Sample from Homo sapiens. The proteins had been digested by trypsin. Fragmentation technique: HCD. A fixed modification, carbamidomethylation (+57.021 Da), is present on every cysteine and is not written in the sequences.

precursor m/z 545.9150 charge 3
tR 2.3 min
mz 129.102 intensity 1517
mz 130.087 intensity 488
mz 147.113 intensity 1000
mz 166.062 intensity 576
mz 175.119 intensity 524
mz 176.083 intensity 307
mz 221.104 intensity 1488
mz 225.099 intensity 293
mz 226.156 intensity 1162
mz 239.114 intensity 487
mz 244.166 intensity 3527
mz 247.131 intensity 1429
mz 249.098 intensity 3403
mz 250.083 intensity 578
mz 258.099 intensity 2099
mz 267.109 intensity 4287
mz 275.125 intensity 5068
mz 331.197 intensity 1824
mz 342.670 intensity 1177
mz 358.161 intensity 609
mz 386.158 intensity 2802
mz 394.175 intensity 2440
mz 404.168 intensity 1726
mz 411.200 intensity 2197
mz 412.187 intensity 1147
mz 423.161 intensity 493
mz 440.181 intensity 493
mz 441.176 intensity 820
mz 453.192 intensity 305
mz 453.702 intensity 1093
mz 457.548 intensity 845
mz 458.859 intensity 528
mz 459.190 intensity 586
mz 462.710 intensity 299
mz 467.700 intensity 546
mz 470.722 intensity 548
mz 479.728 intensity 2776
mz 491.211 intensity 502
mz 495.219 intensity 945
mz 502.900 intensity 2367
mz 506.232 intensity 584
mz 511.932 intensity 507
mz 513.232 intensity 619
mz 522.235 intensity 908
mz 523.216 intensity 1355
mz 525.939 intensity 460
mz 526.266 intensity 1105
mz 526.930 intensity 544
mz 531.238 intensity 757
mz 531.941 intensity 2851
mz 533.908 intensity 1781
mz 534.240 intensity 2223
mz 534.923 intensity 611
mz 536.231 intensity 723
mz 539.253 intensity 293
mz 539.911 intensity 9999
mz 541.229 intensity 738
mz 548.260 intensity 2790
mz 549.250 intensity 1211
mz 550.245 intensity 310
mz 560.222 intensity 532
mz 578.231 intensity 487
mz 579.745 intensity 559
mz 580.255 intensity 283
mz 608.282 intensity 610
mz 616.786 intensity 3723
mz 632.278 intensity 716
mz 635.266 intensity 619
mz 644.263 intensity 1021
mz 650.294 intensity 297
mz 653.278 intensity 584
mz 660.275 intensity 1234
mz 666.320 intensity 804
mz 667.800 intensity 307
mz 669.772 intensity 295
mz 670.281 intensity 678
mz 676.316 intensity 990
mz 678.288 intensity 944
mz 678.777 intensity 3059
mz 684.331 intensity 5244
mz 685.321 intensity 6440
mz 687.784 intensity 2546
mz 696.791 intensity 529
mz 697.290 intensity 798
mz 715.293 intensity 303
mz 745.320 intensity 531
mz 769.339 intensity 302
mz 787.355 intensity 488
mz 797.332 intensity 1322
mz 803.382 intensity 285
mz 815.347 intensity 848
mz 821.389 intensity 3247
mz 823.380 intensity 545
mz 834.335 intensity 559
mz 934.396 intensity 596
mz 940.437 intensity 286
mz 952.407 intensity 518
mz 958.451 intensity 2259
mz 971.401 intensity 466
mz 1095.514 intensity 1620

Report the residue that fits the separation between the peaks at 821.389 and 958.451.
A residue mass of 137.059, that of histidine (H), matches the observed gap of 137.062.

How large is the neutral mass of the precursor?
1634.723 Da, i.e. (m/z − 1.00728) × 3.

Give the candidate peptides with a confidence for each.
  EHHHHHHHSESPK - confident, 99%

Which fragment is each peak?
mz,ion
129.102,y1-H2O
130.087,y1-NH3
147.113,y1
225.099,internal-HS
226.156,y2-H2O
239.114,a2
244.166,y2
247.131,internal-HH-CO
249.098,b2-H2O
267.109,b2
275.125,internal-HH
331.197,y3
342.670,y6++
386.158,b3-H2O
404.168,b3
411.200,y7++
412.187,internal-HHH
441.176,internal-HSES
467.700,b7-H2O++
470.722,y8-H2O++
479.728,y8++
502.900,y12+++
513.232,a4
523.216,b4-H2O
536.231,b8-H2O++
539.253,y9-H2O++
539.911,parent-H2O+++
541.229,b4
548.260,y9++
579.745,b9-H2O++
608.282,y10-NH3++
616.786,y10++
644.263,b10-H2O++
650.294,a5
653.278,b10++
660.275,b5-H2O
666.320,y6-H2O
676.316,y11-H2O++
678.288,b5
684.331,y6
685.321,y11++
687.784,b11-H2O++
696.791,b11++
697.290,b11++ M+1
745.320,b12++
787.355,a6
797.332,b6-H2O
803.382,y7-H2O
815.347,b6
821.389,y7
934.396,b7-H2O
940.437,y8-H2O
952.407,b7
958.451,y8
1095.514,y9